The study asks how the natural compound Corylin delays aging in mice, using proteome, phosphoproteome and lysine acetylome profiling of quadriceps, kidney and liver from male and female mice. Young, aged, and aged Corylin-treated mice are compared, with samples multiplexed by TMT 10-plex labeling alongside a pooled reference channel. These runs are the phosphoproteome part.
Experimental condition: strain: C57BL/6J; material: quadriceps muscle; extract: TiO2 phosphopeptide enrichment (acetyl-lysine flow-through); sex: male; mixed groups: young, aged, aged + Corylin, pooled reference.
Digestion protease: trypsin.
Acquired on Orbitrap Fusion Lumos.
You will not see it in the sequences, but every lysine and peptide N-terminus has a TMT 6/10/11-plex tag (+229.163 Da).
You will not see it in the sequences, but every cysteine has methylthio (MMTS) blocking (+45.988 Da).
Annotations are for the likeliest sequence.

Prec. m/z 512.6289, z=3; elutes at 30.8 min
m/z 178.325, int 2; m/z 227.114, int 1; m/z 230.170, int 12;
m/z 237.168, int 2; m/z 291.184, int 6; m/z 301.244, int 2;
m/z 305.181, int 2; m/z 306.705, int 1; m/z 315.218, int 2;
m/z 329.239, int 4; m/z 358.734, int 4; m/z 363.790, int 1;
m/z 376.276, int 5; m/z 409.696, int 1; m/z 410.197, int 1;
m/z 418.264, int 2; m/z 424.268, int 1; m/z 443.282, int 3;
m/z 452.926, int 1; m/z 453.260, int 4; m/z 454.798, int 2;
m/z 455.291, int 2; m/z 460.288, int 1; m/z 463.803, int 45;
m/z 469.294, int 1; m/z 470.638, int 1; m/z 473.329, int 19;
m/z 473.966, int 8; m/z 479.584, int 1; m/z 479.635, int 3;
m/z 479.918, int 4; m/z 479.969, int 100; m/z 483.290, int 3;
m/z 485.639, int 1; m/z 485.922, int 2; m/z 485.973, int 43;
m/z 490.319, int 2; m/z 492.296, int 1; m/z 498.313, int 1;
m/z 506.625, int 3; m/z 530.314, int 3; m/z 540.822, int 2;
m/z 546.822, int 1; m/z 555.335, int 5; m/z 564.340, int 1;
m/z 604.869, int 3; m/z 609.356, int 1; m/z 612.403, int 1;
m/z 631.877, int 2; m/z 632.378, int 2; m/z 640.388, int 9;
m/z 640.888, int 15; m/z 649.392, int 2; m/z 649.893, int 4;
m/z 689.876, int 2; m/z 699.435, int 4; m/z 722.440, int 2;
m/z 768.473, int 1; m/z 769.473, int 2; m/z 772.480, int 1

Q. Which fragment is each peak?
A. 230.170 -> intact tag | 237.168 -> y2^2 | 301.244 -> a1 | 306.705 -> y3-17^2 | 315.218 -> y3^2 | 329.239 -> b1 | 358.734 -> y4^2 | 376.276 -> y1 | 443.282 -> b2 | 454.798 -> y6-18^2 | 455.291 -> y6-17^2 | 463.803 -> y6^2 | 473.329 -> y2 | 479.969 -> precursor-98^3 | 483.290 -> b7-98^2 | 498.313 -> y7-98^2 | 506.625 -> precursor-18^3 | 555.335 -> y8-98^2 | 609.356 -> b4-98 | 612.403 -> y3-17 | 699.435 -> y4-17 | 722.440 -> b5-98

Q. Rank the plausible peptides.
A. {"VNS[Phospho]PLSRPK": "99%"}